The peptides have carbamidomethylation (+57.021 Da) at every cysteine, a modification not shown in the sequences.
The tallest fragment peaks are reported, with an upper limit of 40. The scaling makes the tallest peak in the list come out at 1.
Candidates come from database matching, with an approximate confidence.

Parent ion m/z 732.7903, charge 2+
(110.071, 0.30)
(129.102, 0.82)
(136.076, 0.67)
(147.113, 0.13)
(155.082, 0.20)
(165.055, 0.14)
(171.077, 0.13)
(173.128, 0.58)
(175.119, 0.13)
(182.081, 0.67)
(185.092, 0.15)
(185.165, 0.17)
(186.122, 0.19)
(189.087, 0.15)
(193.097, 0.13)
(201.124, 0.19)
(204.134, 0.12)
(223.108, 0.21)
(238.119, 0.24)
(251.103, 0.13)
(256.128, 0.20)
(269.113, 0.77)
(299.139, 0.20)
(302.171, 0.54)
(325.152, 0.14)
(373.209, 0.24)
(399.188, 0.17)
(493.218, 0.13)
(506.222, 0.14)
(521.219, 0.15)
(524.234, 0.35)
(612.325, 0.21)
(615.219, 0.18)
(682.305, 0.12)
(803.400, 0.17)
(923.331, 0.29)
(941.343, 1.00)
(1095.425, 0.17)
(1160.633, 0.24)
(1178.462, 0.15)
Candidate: YYGHSMSDPGTSY (prob. 90%)
PTMs: none
Formula: C64H85N15O23S
Calculated mass: 1463.5663 Da
Mass error: -0.2 ppm
Share of listed intensity explained: 55%
Bond coverage: 5 of 12
Source protein: Pyruvate dehydrogenase E1 component subunit alpha (NEMVEDRAFT_v1g233533, A7SRY1)
Organism: Nematostella vectensis
Precursor neutral mass: 1463.566 Da
Order not shown by the fragments: Y1-H4, S5-D8, P9-G10
Fragment matches:
mz,ion
110.071,imm. H
136.076,imm. Y
155.082,internal-PG
171.077,internal-TS-H2O
182.081,y1
189.087,internal-TS
238.119,internal-PGT-H2O
251.103,y2-H2O
256.128,internal-PGT
269.113,y2
299.139,a2
493.218,a4
506.222,y5-H2O
521.219,b4
524.234,y5
923.331,b8-H2O
941.343,b8
1095.425,b10
1178.462,b11-H2O

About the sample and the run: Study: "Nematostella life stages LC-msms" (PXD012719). Sampled organism(s): Nematostella vectensis. The peptides come from proteins digested with trypsin. Tandem mass spectra were obtained on Q Exactive. Multiply charged fragments may be listed at their singly charged m/z, since the data were charge-deconvoluted.